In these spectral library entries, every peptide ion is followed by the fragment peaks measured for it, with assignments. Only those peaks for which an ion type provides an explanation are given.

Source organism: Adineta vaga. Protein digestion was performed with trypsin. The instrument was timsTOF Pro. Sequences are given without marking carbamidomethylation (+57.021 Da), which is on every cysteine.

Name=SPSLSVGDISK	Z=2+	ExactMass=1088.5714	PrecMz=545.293
- 234.14 = 3 (y2)
- 254.11 = 7 (b3-18)
- 272.12 = 14 (b3)
- 280.17 = 2 (int PSL-18)
- 298.18 = 4 (int PSL)
- 347.23 = 8 (y3)
- 357.21 = 8 (a4)
- 359.16 = 8 (int SVGD)
- 367.20 = 7 (b4-18)
- 373.17 = 3 (int GDIS)
- 385.21 = 10 (b4)
- 444.25 = 12 (y4-18)
- 454.23 = 10 (b5-18)
- 462.26 = 8 (y4)
- 472.24 = 14 (b5)
- 484.28 = 3 (int PSLSV)
- 492.77 = 3 (y10-18^2)
- 501.78 = 32 (y10^2)
- 519.28 = 36 (y5)
- 536.29 = 3 (p-18^2)
- 553.30 = 4 (b6-18)
- 600.34 = 3 (y6-18)
- 618.35 = 34 (y6)
- 687.37 = 5 (y7-18)
- 705.38 = 100 (y7)
- 725.35 = 3 (b8-18)
- 743.36 = 7 (b8)
- 800.46 = 2 (y8-18)
- 818.46 = 36 (y8)
- 856.44 = 3 (b9)
- 887.49 = 9 (y9-18)
- 905.49 = 67 (y9)
- 1002.55 = 3 (y10)
//
Estimated probability: 99%

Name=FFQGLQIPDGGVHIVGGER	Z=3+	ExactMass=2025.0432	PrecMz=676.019
- 267.15 = 19 (a2)
- 295.15 = 12 (b2)
- 299.17 = 17 (int QGL)
- 350.22 = 6 (int VHI)
- 418.20 = 14 (y4)
- 427.23 = 10 (int QGLQ)
- 446.24 = 7 (int FQGL)
- 480.23 = 8 (b4)
- 490.77 = 17 (y10^2)
- 517.28 = 17 (y5)
- 548.28 = 7 (y11^2)
- 577.98 = 10 (y17^3)
- 593.31 = 6 (b5)
- 596.81 = 100 (y12^2)
- 630.36 = 6 (y6)
- 644.34 = 6 (y13-18^2)
- 653.35 = 20 (y13^2)
- 653.85 = 26 (y13^2 M+1)
- 717.38 = 26 (y14^2)
- 721.37 = 19 (b6)
- 767.42 = 15 (y7)
- 802.43 = 31 (y16^2)
- 802.93 = 37 (y16^2 M+1)
- 866.46 = 30 (y17^2)
- 923.51 = 7 (y9)
- 980.53 = 5 (y10)
- 1192.60 = 35 (y12)
//
Estimated probability: 99%